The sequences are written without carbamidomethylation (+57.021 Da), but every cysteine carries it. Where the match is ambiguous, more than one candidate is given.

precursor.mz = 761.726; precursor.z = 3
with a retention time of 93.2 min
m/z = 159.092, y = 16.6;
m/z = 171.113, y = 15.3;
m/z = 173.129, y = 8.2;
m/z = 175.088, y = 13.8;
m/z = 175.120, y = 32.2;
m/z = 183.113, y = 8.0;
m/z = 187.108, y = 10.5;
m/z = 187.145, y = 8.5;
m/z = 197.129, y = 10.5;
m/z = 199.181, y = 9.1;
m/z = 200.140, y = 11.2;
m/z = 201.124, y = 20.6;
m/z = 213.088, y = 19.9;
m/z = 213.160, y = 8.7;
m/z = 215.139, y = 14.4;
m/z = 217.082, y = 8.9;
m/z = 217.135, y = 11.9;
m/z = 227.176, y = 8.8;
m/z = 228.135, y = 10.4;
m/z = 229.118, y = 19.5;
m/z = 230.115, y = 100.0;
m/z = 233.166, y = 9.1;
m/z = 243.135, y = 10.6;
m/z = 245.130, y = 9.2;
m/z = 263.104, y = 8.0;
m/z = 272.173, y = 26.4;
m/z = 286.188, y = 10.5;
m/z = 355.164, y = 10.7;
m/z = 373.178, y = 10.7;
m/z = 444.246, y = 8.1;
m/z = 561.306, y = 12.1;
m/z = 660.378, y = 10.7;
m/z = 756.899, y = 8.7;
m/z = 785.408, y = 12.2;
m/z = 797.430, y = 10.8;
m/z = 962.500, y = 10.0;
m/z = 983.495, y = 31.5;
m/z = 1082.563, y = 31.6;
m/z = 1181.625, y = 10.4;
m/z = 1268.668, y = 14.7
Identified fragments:
y1 +R 175.120
y5 561.306
y6 +V 660.378
y7 +H 797.430
y9 +GE 983.495
y10 +V 1082.563
y11 +V 1181.625
y12 +S 1268.668
y14++ +PF 756.899
y15++ +G 785.408
b2 +LG 171.113
b4 +SD 373.178
b4-H2O 355.164
Candidate peptides:
* LGSDVEIGPFSVVGEHVTIGDR, 99%
Formula: C100H159N27O34; Calculated mass: 2282.1543 Da; Intensity explained: 34%; Organism: Kuenenia stuttgartiensis; Observed mass: 2282.156 Da; Order taken from the database: L1-G2, S3-D4, V5-I7, P9-F10, G14-E15, T18-D21

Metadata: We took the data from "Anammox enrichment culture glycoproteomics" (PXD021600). Species listed for the study: Candidatus Kuenenia stuttgartensis and Candidatus Brocadia sapporoensis. The sample: material: enrichment culture biomass. Enzymatic digestion was performed using trypsin. Instrument: Q Exactive; fragmentation: HCD.